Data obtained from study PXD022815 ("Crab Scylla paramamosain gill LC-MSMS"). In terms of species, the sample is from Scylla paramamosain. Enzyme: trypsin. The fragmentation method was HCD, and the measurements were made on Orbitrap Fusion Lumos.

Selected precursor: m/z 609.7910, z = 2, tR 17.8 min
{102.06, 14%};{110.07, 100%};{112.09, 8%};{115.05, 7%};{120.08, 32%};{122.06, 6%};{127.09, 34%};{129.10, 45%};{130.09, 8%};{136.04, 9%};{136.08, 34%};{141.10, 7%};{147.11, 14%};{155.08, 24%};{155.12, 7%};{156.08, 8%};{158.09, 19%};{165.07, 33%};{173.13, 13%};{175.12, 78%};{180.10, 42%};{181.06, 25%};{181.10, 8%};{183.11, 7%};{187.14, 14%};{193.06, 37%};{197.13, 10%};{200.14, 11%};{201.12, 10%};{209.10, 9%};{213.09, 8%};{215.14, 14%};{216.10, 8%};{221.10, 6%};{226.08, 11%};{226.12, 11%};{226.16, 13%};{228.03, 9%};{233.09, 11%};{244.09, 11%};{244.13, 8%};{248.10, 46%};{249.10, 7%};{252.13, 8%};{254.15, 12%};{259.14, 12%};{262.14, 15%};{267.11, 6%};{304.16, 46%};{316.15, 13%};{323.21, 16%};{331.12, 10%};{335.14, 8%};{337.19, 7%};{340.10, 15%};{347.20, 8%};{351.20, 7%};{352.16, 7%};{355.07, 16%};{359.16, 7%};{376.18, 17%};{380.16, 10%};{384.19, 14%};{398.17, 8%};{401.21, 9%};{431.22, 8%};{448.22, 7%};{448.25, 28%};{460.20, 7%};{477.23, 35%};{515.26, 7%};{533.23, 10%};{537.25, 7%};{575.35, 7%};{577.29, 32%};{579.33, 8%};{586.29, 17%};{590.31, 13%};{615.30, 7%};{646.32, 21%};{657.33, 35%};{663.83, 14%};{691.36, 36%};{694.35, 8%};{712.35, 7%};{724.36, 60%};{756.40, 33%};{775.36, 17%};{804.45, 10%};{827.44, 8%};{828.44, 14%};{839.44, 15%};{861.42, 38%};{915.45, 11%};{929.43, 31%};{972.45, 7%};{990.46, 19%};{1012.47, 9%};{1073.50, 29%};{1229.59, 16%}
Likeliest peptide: SDLM[Oxidation]VAANPER
Certainty: firm, 98%
Mods: oxidation on M4
Molecular formula: C49H83N15O19S
Monoisotopic mass: 1217.5710 Da
Precursor mass error: -2.9 ppm
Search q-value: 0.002
Measured neutral mass: 1217.567 Da
Residues the ladder does not order: S1-L3
Annotation: 102.06: imm. E, 112.09: imm. R-NH3, 158.09: y1-NH3, 175.12: y1, 304.16: y2, 316.15: b3, 384.19: y3-NH3, 401.21: y3, 515.26: y4, 586.29: y5, 657.33: y6, 756.40: y7, 839.44: y8-CH4SO